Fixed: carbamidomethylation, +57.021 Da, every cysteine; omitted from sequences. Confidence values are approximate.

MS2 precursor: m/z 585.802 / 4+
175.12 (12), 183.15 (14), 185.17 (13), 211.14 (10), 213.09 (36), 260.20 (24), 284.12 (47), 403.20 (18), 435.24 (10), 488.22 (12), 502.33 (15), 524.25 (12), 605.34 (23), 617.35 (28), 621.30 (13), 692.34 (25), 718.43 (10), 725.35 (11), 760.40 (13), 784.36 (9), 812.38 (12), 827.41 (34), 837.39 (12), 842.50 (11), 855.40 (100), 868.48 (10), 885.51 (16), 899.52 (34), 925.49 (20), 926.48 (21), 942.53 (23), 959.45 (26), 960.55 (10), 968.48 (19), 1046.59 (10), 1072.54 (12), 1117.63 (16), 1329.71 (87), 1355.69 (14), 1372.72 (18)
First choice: none found

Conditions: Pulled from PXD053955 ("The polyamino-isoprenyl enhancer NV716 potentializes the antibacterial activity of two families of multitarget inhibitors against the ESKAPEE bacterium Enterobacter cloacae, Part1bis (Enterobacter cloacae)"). Source species: Enterobacter cloacae. Peptides were produced with trypsin as the protease. Acquired on Q Exactive Plus. Charge deconvolution was applied to those fragments whose charge was readable.